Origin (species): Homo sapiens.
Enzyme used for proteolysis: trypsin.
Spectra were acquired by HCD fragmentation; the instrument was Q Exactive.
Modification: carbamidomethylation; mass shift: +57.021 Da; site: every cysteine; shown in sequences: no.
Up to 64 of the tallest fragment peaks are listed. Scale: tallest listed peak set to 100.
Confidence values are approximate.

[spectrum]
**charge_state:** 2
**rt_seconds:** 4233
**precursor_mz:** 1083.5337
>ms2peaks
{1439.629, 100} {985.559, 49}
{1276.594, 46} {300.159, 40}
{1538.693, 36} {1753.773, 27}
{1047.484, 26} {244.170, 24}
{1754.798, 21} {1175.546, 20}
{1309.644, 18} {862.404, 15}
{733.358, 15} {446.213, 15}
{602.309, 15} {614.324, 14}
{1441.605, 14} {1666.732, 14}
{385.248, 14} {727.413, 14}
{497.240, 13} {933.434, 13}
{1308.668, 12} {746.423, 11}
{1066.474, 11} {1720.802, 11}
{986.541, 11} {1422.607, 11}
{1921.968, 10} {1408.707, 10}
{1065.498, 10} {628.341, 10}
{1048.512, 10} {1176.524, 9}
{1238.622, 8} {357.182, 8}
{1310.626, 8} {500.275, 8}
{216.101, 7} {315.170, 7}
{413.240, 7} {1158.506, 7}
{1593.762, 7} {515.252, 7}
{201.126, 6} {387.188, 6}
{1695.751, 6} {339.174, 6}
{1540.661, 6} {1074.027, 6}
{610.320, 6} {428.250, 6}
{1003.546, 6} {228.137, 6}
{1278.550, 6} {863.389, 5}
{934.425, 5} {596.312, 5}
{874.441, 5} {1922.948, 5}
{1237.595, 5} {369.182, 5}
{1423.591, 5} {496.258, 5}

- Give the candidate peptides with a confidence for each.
  IADISQVYTQNAEMRPLGC
Estimated probability: 99%

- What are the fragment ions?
  1439.629 y12
1276.594 y11
300.159 b3
1538.693 y13
1753.773 y15
1047.484 y9
1175.546 y10
862.404 y7
733.358 y6
446.213 y4
602.309 y5
385.248 a4
727.413 b7
933.434 y8
1720.802 b15
1422.607 y12-NH3
628.341 b6
500.275 b5
216.101 int(SQ)
315.170 int(SQV)
413.240 b4
1158.506 y10-NH3
201.126 int(IS)
387.188 int(ADIS)
610.320 b6-H2O
228.137 int(QV)

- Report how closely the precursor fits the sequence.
  Theoretical m/z = 1083.5195, thus error = +13.1 ppm.

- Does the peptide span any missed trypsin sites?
  No missed sites.

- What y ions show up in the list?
  y4, y5, y6, y7, y8, y9, y10, y11, y12, y13 and y15.